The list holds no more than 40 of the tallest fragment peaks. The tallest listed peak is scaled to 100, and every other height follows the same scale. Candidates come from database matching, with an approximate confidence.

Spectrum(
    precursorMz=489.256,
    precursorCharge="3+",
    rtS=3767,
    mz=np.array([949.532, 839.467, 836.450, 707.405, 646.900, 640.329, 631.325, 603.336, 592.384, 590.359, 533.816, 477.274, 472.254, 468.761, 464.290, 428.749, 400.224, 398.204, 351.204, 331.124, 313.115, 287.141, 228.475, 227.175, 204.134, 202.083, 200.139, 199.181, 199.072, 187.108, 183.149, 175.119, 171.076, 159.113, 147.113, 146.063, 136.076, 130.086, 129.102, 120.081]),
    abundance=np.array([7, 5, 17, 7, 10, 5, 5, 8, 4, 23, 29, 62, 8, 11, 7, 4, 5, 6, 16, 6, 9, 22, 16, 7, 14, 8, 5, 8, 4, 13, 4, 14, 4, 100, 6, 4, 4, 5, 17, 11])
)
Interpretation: SVESNIEDKIFGK 99%
Molecular formula: C64H104N16O23
Share of listed intensity explained: 50%
Cleavages seen: 9 of 12
Organism: Homo sapiens
Neutral mass: 1464.746 Da
Order not fixed by the main ion series: S1-V2, E3-N5
Explained peaks: y1 at 147.113, y2 at 204.134, y3 at 351.204, y4 at 464.290, y5 at 592.384, y6 at 707.405, y7 at 836.450, y8 at 949.532, y11^2 at 640.329, b2 at 187.108, y1-H2O at 129.102, y1-NH3 at 130.086, y11-H2O^2 at 631.325, a2 at 159.113, int. SN at 202.083, int. ESN-H2O at 313.115, int. ESN at 331.124, imm F at 120.081

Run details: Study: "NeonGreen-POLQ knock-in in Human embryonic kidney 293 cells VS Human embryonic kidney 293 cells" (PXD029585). Biological source: Homo sapiens. Recorded for this sample: strain: HEK-293T; material: nuclear extract; extract: mNeonGreen-Trap immunoprecipitation. Peptides were produced with trypsin as the protease. The instrument in this experiment was Orbitrap Exploris 480; ions were fragmented by HCD.